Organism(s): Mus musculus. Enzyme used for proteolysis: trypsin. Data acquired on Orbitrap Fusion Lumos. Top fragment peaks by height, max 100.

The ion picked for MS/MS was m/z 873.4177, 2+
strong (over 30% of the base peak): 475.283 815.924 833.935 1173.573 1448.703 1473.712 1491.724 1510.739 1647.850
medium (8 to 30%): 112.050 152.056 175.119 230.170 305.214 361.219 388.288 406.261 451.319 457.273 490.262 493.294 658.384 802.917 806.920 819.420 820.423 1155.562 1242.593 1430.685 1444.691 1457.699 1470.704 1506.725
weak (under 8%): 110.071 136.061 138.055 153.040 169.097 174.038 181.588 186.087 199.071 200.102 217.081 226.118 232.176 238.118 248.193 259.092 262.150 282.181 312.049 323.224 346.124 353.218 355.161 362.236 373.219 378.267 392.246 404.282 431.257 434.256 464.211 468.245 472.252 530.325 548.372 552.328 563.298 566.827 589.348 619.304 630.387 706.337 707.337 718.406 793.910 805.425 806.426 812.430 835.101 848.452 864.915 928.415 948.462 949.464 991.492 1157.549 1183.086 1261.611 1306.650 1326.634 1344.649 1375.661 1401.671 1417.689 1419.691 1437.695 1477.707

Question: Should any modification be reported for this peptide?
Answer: Yes; a TMTpro tag on the N-terminus and phosphorylation on S2.

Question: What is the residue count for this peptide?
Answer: It has 12 residues.

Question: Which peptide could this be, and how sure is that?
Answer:
1. (+304.21)-TS(+79.97)PQELSEEVSR, confident, 99%

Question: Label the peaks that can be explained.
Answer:
175.119 → y1
262.150 → y2
361.219 → y3
490.262 → y4
619.304 → y5
706.337 → y6
819.420 → y7
948.462 → y8
1173.573 → y10
406.261 → b1
472.252 → y4-H2O
1155.562 → y10-H2O
1242.593 → y11-H3PO4
475.283 → b2-H3PO4
378.267 → a1
346.124 → SEE internal
355.161 → PQE internal
468.245 → PQEL internal
305.214 → cleaved tag
820.423 → y7 13C

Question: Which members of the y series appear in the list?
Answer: y1, y2, y3, y4, y5, y6, y7, y8 and y10.

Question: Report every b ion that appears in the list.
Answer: b1.